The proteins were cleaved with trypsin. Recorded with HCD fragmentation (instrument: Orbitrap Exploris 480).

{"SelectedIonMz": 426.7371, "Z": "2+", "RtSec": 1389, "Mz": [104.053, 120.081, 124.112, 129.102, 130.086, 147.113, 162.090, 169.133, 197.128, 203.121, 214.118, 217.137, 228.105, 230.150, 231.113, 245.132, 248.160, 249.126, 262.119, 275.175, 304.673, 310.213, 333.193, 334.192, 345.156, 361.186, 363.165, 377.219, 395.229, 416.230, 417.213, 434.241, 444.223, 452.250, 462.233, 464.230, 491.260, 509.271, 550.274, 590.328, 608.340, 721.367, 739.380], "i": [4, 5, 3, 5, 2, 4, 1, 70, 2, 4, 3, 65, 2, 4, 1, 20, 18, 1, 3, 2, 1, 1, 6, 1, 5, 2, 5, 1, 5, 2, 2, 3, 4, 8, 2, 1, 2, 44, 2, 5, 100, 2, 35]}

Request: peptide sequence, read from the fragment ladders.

Precursor m/z = 426.7371, charge = 2+, neutral mass = 851.460 Da.

y ladder, read from the C-terminal end, beginning with water plus a proton (19.018):
y1 147.113: +128.095 = K
y2 248.160: +101.047 = T
y3 395.229: +147.069 = F
y4 452.250: +57.021 = G
y5 509.271: +57.021 = G
y6 608.340: +99.069 = V
y7 739.380: +131.040 = M
The gap from the last y ion to the whole peptide (MH+) is 113.09, which corresponds to L/I

The matched sequence, LMVGGFTK, has a theoretical mass of 851.458 Da. The mass differences alone cannot distinguish L from I.

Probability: 99%
Marked peaks: 147.11 -> y1, 248.16 -> y2, 395.23 -> y3, 452.25 -> y4, 509.27 -> y5, 608.34 -> y6, 304.67 -> y6++, 739.38 -> y7, 245.13 -> b2, 129.10 -> y1-H2O, 130.09 -> y1-NH3, 230.15 -> y2-H2O, 377.22 -> y3-H2O, 434.24 -> y4-H2O, 491.26 -> y5-H2O, 590.33 -> y6-H2O, 721.37 -> y7-H2O, 361.19 -> y7-H2O++, 217.14 -> a2, 214.12 -> internal VGG, 231.11 -> internal FT-H2O, 249.13 -> internal FT, 262.12 -> internal GGF, 345.16 -> internal MVGG, 363.17 -> internal GGFT, 104.05 -> imm. M, 120.08 -> imm. F